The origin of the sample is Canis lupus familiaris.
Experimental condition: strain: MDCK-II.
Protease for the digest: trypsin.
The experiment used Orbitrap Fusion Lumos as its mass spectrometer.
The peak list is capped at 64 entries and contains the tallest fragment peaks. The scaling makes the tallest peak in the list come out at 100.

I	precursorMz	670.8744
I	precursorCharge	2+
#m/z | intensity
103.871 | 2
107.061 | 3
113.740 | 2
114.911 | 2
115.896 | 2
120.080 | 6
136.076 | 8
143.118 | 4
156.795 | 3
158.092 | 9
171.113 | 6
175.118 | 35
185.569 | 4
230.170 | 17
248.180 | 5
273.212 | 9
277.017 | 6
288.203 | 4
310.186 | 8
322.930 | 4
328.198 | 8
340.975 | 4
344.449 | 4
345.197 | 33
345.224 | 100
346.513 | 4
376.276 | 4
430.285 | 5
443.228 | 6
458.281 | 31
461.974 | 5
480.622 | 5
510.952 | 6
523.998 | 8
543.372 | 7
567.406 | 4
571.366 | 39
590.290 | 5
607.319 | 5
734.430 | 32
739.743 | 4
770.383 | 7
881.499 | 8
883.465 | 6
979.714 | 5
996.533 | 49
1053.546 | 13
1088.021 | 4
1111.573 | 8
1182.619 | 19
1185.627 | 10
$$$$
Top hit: (+229.16)-DLLYFDGLR
Confidence: confident, 99%
Not ruled out: none
Theoretical neutral mass: 1339.7339 Da
Bonds covered: 8 of 8
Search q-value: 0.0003
Explained peaks: y1 (175.118); y2 (288.203); y3 (345.224); y5 (607.319); y6 (770.383); y7 (883.465); b1 (345.197); b2 (458.281); b3 (571.366); b4 (734.430); b5 (881.499); b6 (996.533); b7 (1053.546); y1-NH3 (158.092); y3-NH3 (328.198); y4-NH3 (443.228); y5-NH3 (590.290); a2 (430.285); a3 (543.372); internal GL-CO (143.118); internal GL (171.113); F immonium (120.080); Y immonium (136.076); tag ion (230.170)